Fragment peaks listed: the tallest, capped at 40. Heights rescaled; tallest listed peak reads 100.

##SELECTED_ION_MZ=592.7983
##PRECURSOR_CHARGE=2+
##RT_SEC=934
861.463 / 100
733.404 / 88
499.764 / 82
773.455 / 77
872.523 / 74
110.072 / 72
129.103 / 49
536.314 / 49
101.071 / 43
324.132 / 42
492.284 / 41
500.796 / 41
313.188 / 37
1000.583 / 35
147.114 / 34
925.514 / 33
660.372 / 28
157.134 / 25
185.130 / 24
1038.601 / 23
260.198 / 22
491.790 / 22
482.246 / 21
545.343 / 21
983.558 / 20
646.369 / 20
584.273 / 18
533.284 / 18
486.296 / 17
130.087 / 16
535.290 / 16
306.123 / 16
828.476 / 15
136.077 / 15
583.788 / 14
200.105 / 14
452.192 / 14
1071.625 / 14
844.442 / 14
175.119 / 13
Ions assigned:
175.119: y(1) +R
533.284: y(4) +WAT
646.369: y(5) +L
733.404: y(6) +S
861.463: y(7) +Q
499.764: y(8)++ +H
535.290: y(9)++ +A
324.132: b(3) +DAH
452.192: b(4) +Q
844.442: y(7)-NH3
306.123: b(3)-H2O
583.788: prec-H2O++
101.071: imm. Q
110.072: imm. H
Peptide call: DAHQSLWATR, probability 99%
Mods: none; Chemical formula: C51H77N17O16; Calculated monoisotopic mass: 1183.5734 Da; Mass error: +7.3 ppm; Share of listed intensity explained: 41%; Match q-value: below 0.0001; From protein: Acetyl-CoA carboxylase (DEACI_2500, A0A8S0WGS3); Organism: Acididesulfobacillus acetoxydans; Order not fixed by the main ion series: W7-T9
Apparently also in the isolation window: LAQVLDRELK (2+, m/z 592.86): y(1) 147.114, b(2) 185.130, y(2) 260.198, b(3) 313.188, y(4) 545.343, y(5) 660.372, y(6) 773.455, y(7) 872.523, b(8) 925.514, y(8) 1000.583, b(9) 1038.601, y(9) 1071.625

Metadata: The sample was sourced from Acididesulfobacillus acetoxydans. The sample: strain: DSM 29876; material: cells; medium: anoxic basal medium with glycerol and yeast extract; time: mid-exponential phase; treatment: nitrate as electron acceptor (20 mM nitrate). The digesting enzyme was trypsin. The measurements used Orbitrap Exploris 480 as the mass spectrometer and HCD for fragmentation.